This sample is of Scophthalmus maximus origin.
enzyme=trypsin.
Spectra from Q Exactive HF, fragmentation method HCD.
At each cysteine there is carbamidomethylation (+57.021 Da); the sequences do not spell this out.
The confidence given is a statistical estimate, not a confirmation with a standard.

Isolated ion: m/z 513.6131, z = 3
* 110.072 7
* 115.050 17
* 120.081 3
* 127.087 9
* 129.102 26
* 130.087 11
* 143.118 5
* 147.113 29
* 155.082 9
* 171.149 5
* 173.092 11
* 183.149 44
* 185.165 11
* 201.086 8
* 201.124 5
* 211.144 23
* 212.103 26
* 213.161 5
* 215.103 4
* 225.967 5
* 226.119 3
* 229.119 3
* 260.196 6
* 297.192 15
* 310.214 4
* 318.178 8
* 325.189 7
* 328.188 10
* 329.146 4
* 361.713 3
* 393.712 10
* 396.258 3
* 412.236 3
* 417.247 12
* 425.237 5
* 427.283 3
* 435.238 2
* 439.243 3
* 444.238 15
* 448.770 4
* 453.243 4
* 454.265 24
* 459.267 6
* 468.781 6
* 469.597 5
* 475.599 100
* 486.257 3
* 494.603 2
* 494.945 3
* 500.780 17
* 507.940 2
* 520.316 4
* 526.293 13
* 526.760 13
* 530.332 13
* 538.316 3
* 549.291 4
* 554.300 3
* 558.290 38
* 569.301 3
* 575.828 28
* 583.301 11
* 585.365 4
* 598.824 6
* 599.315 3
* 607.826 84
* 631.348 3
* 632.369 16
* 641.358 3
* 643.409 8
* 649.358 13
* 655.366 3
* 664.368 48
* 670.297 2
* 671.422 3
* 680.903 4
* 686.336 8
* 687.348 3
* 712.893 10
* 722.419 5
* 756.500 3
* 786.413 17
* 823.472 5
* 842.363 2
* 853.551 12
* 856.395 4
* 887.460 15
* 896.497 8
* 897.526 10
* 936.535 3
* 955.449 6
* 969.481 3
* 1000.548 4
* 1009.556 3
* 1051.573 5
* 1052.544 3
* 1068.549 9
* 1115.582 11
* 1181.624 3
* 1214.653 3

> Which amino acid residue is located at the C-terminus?
K, that is, lysine.

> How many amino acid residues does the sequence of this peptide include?
Length: 14 residues.

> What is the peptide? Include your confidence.
GGPLVDLTHEM(ox)LLK
Confidence in the match: confident
Not ruled out: none close

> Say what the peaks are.
| m/z | ion |
|---|---|
| 475.599 | y12(3+) |
| 607.826 | y10(2+) |
| 664.368 | y11(2+) |
| 558.290 | y9(2+) |
| 147.113 | y1 |
| 575.828 | y10-CH4SO(2+) |
| 212.103 | b3 |
| 129.102 | y1-H2O |
| 115.050 | b2 |
| 786.413 | y6 |
| 500.780 | y8(2+) |
| 632.369 | y11-CH4SO(2+) |
| 887.460 | y7 |
| 297.192 | a4 |
| 444.238 | y7(2+) |
| 649.358 | y5 |
| 526.293 | y9-CH4SO(2+) |
| 130.087 | y1-NH3 |
| 1115.582 | y9 |
| 712.893 | y12(2+) |
| 393.712 | y6(2+) |
| 328.188 | internal LVD |
| 325.189 | b4 |
| 110.072 | H immonium |
| 260.196 | y2 |
| 598.824 | y10-H2O(2+) |
| 468.781 | y8-CH4SO(2+) |
| 722.419 | y6-CH4SO |
| 1051.573 | y9-CH4SO |
| 425.237 | internal PLVD |
| 1000.548 | y8 |
| 549.291 | y9-H2O(2+) |
| 520.316 | y4 |
| 310.214 | internal PLV |
| 599.315 | y10-NH3(2+) |
| 1214.653 | y10 |
| 655.366 | y11-H2O(2+) |
| 412.236 | y7-CH4SO(2+) |
| 631.348 | y5-H2O |
| 361.713 | y6-CH4SO(2+) |
| 507.940 | precursor-NH3(3+) |
| 494.603 | y13(3+) |